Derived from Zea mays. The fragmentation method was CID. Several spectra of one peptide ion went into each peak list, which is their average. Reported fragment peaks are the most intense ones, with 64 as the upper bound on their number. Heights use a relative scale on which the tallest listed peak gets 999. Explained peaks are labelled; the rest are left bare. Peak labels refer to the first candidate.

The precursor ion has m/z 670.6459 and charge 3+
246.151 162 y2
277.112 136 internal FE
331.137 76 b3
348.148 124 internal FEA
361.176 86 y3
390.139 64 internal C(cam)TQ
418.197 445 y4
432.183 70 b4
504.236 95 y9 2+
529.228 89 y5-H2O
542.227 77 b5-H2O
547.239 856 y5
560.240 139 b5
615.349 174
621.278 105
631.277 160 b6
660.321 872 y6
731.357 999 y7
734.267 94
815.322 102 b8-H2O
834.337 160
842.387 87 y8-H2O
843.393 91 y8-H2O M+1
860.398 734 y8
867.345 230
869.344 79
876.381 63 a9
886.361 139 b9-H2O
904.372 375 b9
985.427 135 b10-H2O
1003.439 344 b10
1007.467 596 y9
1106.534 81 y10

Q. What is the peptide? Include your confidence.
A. GLC(cam)TQASDAVFEALEGDAR (prob. 0.99)

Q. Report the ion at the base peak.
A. The peak at m/z 731.357 is the ion y7, which here means the last 7 residues (ALEGDAR), charge 1+.